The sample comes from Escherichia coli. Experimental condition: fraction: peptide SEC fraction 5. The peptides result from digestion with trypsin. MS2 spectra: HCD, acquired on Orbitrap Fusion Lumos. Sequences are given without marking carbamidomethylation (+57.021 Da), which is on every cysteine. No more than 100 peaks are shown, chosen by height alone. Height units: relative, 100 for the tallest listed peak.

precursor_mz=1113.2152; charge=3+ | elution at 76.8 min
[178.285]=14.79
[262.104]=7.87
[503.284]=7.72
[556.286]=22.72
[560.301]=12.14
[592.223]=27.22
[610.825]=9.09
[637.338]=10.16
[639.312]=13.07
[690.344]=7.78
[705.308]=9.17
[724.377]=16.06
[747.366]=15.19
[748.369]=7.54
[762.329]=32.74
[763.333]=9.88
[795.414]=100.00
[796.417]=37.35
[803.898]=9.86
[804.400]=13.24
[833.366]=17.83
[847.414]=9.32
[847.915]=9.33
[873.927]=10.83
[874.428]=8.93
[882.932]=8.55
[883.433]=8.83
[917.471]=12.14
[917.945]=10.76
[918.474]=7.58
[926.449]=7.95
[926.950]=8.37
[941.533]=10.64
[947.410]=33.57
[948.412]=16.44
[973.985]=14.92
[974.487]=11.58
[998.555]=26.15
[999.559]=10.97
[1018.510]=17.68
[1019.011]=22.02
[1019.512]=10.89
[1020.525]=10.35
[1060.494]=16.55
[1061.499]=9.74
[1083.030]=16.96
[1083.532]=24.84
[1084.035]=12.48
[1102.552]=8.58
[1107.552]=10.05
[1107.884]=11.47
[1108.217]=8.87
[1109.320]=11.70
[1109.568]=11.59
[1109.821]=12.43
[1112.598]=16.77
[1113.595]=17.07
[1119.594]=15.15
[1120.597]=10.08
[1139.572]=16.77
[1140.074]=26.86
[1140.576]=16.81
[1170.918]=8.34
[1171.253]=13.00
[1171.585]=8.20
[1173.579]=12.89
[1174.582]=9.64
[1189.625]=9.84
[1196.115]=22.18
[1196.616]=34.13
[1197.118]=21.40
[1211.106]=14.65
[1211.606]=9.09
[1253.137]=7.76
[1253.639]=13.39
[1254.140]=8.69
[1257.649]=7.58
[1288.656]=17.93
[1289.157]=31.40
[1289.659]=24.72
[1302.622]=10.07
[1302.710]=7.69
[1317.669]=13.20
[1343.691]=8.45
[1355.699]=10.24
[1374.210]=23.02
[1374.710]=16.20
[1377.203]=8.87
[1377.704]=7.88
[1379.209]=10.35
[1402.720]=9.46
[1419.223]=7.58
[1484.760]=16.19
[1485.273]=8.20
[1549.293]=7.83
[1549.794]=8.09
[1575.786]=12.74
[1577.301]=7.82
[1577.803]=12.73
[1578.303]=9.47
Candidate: not identified